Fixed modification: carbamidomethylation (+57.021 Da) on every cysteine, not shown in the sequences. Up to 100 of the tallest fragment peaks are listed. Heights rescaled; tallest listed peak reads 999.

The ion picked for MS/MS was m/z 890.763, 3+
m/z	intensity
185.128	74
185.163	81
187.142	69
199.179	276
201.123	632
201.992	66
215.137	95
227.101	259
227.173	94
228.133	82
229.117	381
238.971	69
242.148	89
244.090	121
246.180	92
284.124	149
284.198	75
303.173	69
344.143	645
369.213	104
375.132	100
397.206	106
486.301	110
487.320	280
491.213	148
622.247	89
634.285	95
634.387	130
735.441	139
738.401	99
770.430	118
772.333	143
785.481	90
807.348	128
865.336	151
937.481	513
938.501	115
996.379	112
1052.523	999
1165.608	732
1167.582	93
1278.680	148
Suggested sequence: DLDFMQDMPEGLLLDSDTFGALVK (0.99)
Cleavages seen: 14 of 23
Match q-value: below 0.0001
Species: Mus musculus
Measured neutral mass: 2669.267 Da
Peak identities: 246.180 -> y2; 487.320 -> y5; 634.387 -> y6; 735.441 -> y7; 937.481 -> y9; 1052.523 -> y10; 1165.608 -> y11; 1278.680 -> y12; 229.117 -> b2; 344.143 -> b3; 491.213 -> b4; 622.247 -> b5; 865.336 -> b7; 996.379 -> b8; 201.123 -> a2; 185.128 -> int(AL); 199.179 -> int(LL-CO); 227.101 -> int(PE); 227.173 -> int(LL); 242.148 -> int(GAL); 244.090 -> int(QD); 284.124 -> int(PEG); 284.198 -> int(GLL); 375.132 -> int(MQD); 397.206 -> int(PEGL)

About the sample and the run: Organism: Mus musculus. The digest was prepared with trypsin. Fragment spectra were generated by HCD and measured on Q Exactive.